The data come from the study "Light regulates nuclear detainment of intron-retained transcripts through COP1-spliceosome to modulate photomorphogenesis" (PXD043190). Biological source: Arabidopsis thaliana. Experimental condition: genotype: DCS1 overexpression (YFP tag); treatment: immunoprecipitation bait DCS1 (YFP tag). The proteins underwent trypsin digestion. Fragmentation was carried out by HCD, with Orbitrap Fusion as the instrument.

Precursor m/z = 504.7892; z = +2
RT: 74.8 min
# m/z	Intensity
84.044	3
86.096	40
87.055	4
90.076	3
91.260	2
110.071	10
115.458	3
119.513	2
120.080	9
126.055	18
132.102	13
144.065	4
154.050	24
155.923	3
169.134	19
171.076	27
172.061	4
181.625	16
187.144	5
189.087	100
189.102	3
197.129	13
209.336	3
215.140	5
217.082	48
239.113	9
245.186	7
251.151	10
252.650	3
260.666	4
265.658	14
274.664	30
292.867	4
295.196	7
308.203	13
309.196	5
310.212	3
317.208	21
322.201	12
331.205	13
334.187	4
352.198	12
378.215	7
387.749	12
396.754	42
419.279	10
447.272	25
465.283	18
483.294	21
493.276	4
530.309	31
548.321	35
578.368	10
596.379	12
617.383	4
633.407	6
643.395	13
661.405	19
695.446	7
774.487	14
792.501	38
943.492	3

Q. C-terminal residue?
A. Leucine or isoleucine, symbol L/I.

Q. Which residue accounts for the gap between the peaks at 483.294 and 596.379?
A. With a residue mass of 113.084, leucine or isoleucine (L/I) matches the gap of 113.085.

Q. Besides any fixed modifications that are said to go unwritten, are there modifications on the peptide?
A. No reportable modification.

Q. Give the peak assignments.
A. immonium E-H2O = 84.04 | immonium L/I = 86.10 | immonium H = 110.07 | y1 = 132.10 | int. PV-CO = 169.13 | int. TL-CO = 187.14 | a2 = 189.09 | int. PV = 197.13 | int. TL = 215.14 | b2 = 217.08 | int. HT = 239.11 | y2 = 245.19 | int. IH = 251.15 | int. PVI = 310.21 | int. IHT-H2O = 334.19 | int. IHT = 352.20 | y7-H2O++ = 387.75 | y7++ = 396.75 | int. PVIH = 447.27 | y4-H2O = 465.28 | y4 = 483.29 | int. PVIHT = 548.32 | y5-H2O = 578.37 | y5 = 596.38 | int. PVIHTL = 661.41 | y6 = 695.45 | y7-H2O = 774.49 | y7 = 792.50

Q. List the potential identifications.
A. SEPVIHTLL
Probability: 99%
Alternatives: none found

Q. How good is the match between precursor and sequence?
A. A theoretical m/z of 504.7898 puts the error at -1.3 ppm.

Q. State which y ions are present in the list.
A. y1, y2, y4, y5, y6 and y7.

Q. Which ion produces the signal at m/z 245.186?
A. The m/z 245.186 peak is y2, meaning the last 2 residues (LL), charge 1+.

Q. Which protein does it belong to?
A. ATP synthase gamma chain 1, chloroplastic (ATPC1, Q01908), residues 232 to 240; number of other genes with the same peptide: 2.